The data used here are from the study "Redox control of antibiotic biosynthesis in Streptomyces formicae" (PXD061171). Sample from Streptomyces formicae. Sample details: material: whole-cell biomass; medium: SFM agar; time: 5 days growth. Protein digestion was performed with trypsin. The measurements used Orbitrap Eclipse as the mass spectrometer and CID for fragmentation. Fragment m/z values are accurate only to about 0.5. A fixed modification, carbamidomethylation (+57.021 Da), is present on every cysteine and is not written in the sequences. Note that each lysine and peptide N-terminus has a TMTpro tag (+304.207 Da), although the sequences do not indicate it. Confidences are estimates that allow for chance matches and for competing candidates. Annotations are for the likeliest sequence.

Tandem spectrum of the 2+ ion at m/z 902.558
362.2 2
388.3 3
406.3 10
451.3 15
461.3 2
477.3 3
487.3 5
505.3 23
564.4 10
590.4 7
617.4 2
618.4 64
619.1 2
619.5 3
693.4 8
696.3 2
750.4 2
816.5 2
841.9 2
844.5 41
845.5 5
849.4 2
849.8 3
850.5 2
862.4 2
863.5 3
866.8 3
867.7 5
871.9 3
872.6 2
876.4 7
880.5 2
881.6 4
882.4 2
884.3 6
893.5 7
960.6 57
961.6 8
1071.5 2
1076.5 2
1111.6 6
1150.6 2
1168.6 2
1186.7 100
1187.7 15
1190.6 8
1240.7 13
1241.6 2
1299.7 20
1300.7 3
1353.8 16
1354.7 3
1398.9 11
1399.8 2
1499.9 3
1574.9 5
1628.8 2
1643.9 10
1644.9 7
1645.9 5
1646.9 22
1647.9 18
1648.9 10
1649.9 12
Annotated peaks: 451.3: y1 +K; 564.4: y2 +I; 693.4: y3 +E; 863.5: y5 +GL; 960.6: y6 +P; 1186.7: y8 +PE; 1299.7: y9 +L; 1398.9: y10 +V; 406.3: b1 +T; 505.3: b2 +V; 618.4: b3 +L; 844.5: b5 +PE; 1111.6: b8 +PGL; 1240.7: b9 +E; 1353.8: b10 +I; 1168.6: y8-H2O; 487.3: b2-H2O; 477.3: a2; 590.4: a3; 961.6: y6+i; 1187.7: y8+i; 1241.6: b9+i; 1300.7: y9+i; 1354.7: b10+i; 1399.8: y10+i
Call: TVLPEPGLEIK [firm]
Chemical formula: C71[13C]14H144N14[15N]4O23
Explained intensity: 71%
Bond coverage: 8 of 10
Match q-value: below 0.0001
Source protein: Internalin, putative (KY5_5654, A0A291QGE2)
Taxon: Streptomyces formicae
Neutral mass: 1803.101 Da
Order not shown by the fragments: P4-E5, G7-L8